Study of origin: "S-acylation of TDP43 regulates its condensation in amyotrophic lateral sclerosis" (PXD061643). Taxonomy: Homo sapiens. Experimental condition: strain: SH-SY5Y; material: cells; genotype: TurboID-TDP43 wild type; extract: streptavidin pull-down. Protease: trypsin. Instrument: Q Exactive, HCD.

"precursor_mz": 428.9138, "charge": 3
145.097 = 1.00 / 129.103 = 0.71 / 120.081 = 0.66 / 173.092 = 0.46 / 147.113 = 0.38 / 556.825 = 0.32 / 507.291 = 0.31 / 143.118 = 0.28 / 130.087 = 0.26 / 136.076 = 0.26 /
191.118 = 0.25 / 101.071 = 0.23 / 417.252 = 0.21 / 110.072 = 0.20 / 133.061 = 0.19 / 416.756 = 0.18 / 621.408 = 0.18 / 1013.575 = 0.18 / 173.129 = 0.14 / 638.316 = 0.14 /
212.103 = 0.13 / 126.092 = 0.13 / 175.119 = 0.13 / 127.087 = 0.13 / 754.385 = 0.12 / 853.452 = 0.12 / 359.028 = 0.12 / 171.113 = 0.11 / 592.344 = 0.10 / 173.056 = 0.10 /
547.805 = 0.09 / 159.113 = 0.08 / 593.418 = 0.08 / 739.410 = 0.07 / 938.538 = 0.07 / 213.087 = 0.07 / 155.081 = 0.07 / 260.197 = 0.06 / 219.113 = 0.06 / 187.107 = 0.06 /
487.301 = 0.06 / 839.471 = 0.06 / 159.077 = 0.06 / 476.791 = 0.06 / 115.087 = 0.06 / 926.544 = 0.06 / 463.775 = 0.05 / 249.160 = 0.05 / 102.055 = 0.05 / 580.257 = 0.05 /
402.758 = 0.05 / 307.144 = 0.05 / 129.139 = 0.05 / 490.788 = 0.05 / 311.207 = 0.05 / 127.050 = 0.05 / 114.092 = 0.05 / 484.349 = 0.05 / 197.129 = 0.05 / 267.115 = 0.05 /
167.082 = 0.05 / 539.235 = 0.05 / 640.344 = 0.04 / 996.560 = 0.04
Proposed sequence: TAVSGIRPENLK, probability 0.99
Error: -0.1 ppm
Backbone bonds with an ion: 6 of 11
From protein: RNA exonuclease 4 (REXO4, Q9GZR2)
Location: 291-302
Observed mass: 1283.720 Da
Residues whose order the peaks leave open: G5-N10
Labelled peaks: 145.097 [a2], 129.103 [y1-H2O], 173.092 [b2], 147.113 [y1], 556.825 [y10²⁺], 507.291 [y9²⁺], 130.087 [y1-NH3], 1013.575 [y9], 592.344 [y11²⁺], 739.410 [y6-NH3], 155.081 [b2-H2O], 260.197 [y2], 926.544 [y8], 463.775 [y8²⁺], 102.055 [E immonium]